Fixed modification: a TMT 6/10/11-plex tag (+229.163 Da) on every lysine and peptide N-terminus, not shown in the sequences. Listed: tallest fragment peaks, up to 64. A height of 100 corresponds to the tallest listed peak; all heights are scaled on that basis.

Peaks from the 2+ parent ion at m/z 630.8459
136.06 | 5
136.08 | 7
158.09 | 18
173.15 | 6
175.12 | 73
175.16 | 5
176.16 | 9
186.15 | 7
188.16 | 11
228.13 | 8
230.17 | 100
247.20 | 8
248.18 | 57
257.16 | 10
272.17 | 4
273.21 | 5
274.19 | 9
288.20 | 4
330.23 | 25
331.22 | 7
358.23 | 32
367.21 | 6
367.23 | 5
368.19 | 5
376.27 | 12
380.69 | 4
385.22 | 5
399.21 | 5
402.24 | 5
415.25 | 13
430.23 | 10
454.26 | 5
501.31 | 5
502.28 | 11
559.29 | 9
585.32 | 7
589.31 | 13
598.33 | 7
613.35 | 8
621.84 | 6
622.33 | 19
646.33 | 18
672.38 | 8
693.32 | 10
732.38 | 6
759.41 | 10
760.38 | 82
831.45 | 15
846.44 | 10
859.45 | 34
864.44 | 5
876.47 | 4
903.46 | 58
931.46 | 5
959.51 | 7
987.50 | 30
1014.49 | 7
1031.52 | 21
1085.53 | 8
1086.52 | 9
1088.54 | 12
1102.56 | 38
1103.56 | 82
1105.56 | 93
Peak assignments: 175.12 -> y1, 274.19 -> y2, 402.24 -> y3, 501.31 -> y4, 672.38 -> y6, 759.41 -> y7, 846.44 -> y8, 903.46 -> y9, 358.23 -> b1, 415.25 -> b2, 502.28 -> b3, 589.31 -> b4, 646.33 -> b5, 760.38 -> b6, 859.45 -> b7, 987.50 -> b8, 158.09 -> y1-NH3, 257.16 -> y2-NH3, 385.22 -> y3-NH3, 598.33 -> y5-NH3, 330.23 -> a1, 732.38 -> a6, 831.45 -> a7, 959.51 -> a8, 621.84 -> precursor-H2O²⁺, 622.33 -> precursor-NH3²⁺, 228.13 -> internal-VQ, 230.17 -> intact tag
Leading candidate: QGSSGNVQVR
Certainty: almost certain, 99%
Chemical formula: C48[13C]4H90N17[15N]O18 | Backbone bonds with an ion: 9 of 9 | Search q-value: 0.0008 | Protein: Translocon-associated protein subunit delta (Tapdelta, Q7KLX3) | Residues: 89-98 | Neutral mass: 1259.677 Da | Order taken from the database: none

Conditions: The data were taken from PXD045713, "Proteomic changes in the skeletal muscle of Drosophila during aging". Sample: Drosophila melanogaster. Sample details: run type: fraction series; strain: w1118; material: thorax (skeletal muscle), male; mixed conditions: age 1 week and 8 weeks; fraction: 3. Proteins were subjected to digestion with trypsin. Fragment spectra were generated by HCD and measured on Orbitrap Fusion.